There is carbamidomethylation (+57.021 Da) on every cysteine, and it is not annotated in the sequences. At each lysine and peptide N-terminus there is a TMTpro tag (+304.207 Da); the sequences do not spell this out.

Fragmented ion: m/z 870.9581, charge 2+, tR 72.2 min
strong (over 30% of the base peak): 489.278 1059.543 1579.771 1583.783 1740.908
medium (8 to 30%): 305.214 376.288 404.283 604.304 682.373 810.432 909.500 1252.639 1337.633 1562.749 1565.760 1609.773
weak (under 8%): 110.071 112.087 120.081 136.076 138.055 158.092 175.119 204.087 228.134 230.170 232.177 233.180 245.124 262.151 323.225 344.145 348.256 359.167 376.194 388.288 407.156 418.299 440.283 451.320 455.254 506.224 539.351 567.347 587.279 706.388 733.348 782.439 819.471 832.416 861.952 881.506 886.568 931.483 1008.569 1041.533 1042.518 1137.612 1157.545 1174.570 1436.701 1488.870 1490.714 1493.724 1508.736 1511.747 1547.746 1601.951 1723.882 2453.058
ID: VYDQVVEDLNSR
P(correct): 99%
Also possible: -
Elemental formula: C69[13C]7H122N18[15N]2O26
Error: +0.1 ppm
Protein match: RNA polymerase II subunit A C-terminal domain phosphatase SSU72 (Ssu72, Q4KLK9)
Organism: Rattus norvegicus
Precursor neutral mass: 1739.902 Da
Residues the ladder does not order: none
Interpreted peaks:
imm R-17	112.087
imm Y	136.076
y1-17	158.092
y1	175.119
y2-17	245.124
y2	262.151
intact tag	305.214
internal-VED	344.145
y3-17	359.167
y3	376.194
a1	376.288
b1	404.283
internal-YDQ	407.156
y4	489.278
internal-YDQV	506.224
a2	539.351
b2	567.347
y5-17	587.279
y5	604.304
b3	682.373
y6	733.348
a4	782.439
b4	810.432
y7	832.416
precursor-18^2	861.952
a5	881.506
b5	909.500
y8	931.483
b6	1008.569
y9-18	1041.533
y9-17	1042.518
y9	1059.543
b7	1137.612
y10-17	1157.545
y10	1174.570
b8	1252.639
y11	1337.633
precursor	1740.908

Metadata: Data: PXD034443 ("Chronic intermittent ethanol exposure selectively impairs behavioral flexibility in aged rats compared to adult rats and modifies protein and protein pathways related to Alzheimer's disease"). The sample material stems from Rattus norvegicus. Conditions of this sample: material: hippocampus; time: aged (70 weeks old at start); tmt mix: ethanol gavage and water gavage rats; fraction: 16. enzyme=trypsin. Instrument = Q Exactive HF.